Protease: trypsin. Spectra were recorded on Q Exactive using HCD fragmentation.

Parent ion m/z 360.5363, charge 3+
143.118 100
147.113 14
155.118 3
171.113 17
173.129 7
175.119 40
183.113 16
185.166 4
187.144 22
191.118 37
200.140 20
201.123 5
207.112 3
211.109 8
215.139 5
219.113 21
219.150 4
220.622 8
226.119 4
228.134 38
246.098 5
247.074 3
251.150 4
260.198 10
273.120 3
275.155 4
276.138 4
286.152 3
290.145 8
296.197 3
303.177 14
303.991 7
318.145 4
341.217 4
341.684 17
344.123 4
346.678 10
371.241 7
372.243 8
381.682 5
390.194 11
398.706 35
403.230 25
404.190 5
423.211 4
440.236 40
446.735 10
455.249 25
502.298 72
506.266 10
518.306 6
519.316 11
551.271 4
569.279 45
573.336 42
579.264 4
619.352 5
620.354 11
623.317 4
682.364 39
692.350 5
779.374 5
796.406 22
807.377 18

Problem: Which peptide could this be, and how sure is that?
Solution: {"GLLNLEHQR": 0.99}

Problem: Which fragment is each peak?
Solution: 143.118 is a2 | 171.113 is b2 | 175.119 is y1 | 200.140 is internal LN-CO | 220.622 is y3(2+) | 228.134 is internal LN | 276.138 is y4-H2O(2+) | 286.152 is y2-NH3 | 303.177 is y2 | 341.217 is internal LLN | 341.684 is y5(2+) | 390.194 is y6-NH3(2+) | 398.706 is y6(2+) | 423.211 is y3-NH3 | 440.236 is y3 | 446.735 is y7-NH3(2+) | 455.249 is y7(2+) | 551.271 is y4-H2O | 569.279 is y4 | 682.364 is y5 | 779.374 is y6-NH3 | 796.406 is y6

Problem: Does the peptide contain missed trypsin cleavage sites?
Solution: No.

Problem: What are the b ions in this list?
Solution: b2.

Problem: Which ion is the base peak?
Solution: What appears at m/z 143.118 is a2, namely the first 2 residues (GL), charge 1+, minus CO.